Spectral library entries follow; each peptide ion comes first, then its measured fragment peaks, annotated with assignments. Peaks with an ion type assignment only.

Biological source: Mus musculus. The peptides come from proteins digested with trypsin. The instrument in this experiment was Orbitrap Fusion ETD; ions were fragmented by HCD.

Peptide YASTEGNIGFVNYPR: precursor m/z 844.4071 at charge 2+
```
120.080|0.074 [imm. F]
136.075|0.196 [imm. Y]
175.118|0.099 [y1]
207.112|0.148 [a2]
235.108|0.160 [b2]
255.145|0.062 [y2-NH3]
272.171|0.164 [y2]
301.117|0.043 [int(EGN)]
418.209|0.036 [y3-NH3]
435.236|0.086 [y3]
549.279|0.125 [y4]
648.347|0.156 [y5]
795.417|0.126 [y6]
852.437|1.000 [y7]
965.520|0.272 [y8]
1079.564|0.111 [y9]
1136.587|0.471 [y10]
1248.591|0.035 [y11-NH3]
1265.634|0.231 [y11]
1366.677|0.091 [y12]
1453.716|0.129 [y13]
1524.746|0.034 [y14]
```
Confidence: 0.99

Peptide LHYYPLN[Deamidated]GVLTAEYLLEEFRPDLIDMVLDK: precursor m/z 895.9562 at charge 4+
```
120.080|0.477 [imm. F]
129.101|0.123 [y1-H2O]
136.075|0.249 [imm. Y]
147.112|0.176 [y1]
251.149|0.182 [b2]
262.138|0.172 [y2]
270.180|1.000 [int(GVL)]
375.223|0.118 [y3]
414.213|0.212 [b3]
577.274|0.299 [b4]
605.327|0.122 [y5]
787.406|0.135 [b6]
860.430|0.126 [y14 2+]
916.970|0.228 [y15 2+]
917.466|0.330 [y15 2+ iso1]
959.460|0.356 [b8]
973.508|0.207 [y16 2+]
1055.045|0.196 [y17 2+]
1058.529|0.322 [b9]
1119.561|0.192 [y18 2+]
1155.081|0.158 [y19 2+]
1155.578|0.263 [y19 2+ iso1]
1171.604|0.115 [b10]
1205.606|0.287 [y20 2+]
```
Confidence: 0.85